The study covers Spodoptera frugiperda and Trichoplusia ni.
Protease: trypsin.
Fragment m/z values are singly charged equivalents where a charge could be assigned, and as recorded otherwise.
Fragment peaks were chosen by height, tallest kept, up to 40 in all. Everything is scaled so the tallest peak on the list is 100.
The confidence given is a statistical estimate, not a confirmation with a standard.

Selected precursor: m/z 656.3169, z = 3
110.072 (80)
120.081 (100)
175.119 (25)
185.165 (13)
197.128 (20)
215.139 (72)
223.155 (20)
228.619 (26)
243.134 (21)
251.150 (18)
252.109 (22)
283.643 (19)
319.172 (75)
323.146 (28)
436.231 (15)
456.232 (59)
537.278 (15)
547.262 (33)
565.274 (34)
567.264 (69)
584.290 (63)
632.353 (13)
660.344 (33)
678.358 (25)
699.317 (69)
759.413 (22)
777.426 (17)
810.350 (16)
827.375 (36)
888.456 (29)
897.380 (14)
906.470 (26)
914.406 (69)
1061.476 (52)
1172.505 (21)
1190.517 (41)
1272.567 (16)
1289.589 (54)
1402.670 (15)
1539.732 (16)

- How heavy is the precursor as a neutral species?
  It comes to 1965.929 Da, via (m/z − 1.00728) × 3.

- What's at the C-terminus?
  Residue: arginine (R).

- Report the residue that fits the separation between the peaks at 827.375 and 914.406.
  It works out to 87.031, which fits serine (S) (residue mass 87.032).

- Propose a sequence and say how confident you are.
  ELANHIVEFSQDQHGSR (near certain, 99%)

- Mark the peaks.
  120.081,Imm-F
110.072,Imm-H
319.172,y3
215.139,a2
567.264,y5-NH3
699.317,y6
914.406,y8
584.290,y5
456.232,y4
1289.589,y11
1061.476,y9
1190.517,y10
827.375,y7
565.274,b5
547.262,b5-H2O
660.344,b6-H2O
888.456,b8-H2O
323.146,internal-ANH
906.470,b8
228.619,y4++
678.358,b6
175.119,y1
759.413,b7-H2O
252.109,internal-NH
243.134,b2
1172.505,y10-H2O
223.155,internal-HI-CO
283.643,y5-H2O++
251.150,internal-HI
777.426,b7
1539.732,y13
810.350,y7-NH3
1272.567,y11-NH3
1402.670,y12
436.231,internal-LANH
537.278,a5
897.380,y8-NH3

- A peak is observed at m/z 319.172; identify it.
  For m/z 319.172, the assignment is y3: the last 3 residues (GSR), charge 1+.

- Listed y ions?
  y1, y3, y4, y5, y6, y7, y8, y9, y10, y11, y12 and y13.

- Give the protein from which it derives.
  Maternal protein pumilio isoform X1 (LOC118262738, A0A9R0EFC1, Spodoptera frugiperda), residues 900 to 916; it is shared, with other genes numbering 2.

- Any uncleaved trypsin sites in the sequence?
  Zero.